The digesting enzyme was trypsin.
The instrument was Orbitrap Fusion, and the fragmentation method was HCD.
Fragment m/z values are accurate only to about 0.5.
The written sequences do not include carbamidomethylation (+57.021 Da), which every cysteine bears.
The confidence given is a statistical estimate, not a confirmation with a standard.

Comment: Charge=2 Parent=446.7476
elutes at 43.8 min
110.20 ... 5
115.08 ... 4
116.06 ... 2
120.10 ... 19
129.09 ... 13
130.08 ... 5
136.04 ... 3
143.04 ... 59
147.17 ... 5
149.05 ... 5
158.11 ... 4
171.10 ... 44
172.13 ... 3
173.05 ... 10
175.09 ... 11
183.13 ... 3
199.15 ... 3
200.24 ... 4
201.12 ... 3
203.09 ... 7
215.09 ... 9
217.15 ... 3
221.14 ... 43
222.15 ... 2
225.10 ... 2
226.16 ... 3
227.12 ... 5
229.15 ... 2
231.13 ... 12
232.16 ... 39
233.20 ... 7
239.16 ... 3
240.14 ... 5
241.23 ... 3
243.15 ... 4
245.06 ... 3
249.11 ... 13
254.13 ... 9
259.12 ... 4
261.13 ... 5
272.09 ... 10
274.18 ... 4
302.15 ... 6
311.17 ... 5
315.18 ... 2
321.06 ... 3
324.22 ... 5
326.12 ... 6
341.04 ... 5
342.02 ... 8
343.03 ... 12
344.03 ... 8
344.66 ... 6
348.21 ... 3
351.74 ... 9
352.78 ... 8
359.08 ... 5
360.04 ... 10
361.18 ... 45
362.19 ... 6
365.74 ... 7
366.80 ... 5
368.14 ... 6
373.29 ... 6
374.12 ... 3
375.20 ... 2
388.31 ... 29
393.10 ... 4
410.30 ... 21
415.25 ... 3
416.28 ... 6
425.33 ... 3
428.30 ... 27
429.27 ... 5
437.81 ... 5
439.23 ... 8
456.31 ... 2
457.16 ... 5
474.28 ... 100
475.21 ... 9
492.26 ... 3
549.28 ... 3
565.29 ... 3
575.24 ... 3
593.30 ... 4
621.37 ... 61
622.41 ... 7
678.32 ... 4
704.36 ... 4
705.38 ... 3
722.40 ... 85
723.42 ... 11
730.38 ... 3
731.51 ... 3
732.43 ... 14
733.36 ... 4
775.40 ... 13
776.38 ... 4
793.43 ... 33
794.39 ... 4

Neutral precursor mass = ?
Subtract 1.00728 from the m/z and multiply the result by 2: 891.481 Da.

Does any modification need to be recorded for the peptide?
Negative.

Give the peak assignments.
ion	m/z
imm F	120.10
a2	143.04
y1-NH3	158.11
b2	171.10
y1	175.09
y2-NH3	215.09
y2	232.16
b3-H2O	254.13
b3	272.09
y3	361.18
y3 iso1	362.19
y7-H2O²⁺	388.31
y4-H2O	456.31
y4	474.28
y4 iso1	475.21
y5	621.37
y5 iso1	622.41
y6-H2O	704.36
y6	722.40
y6 iso1	723.42
y7-H2O	775.40
y7	793.43
y7 iso1	794.39

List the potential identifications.
VATFLEGR, 0.99

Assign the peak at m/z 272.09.
The peak at m/z 272.09 comes from b3, that is, the first 3 residues (VAT), charge 1+.

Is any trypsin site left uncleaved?
No missed sites.

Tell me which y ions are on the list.
y1, y2, y3, y4, y5, y6 and y7.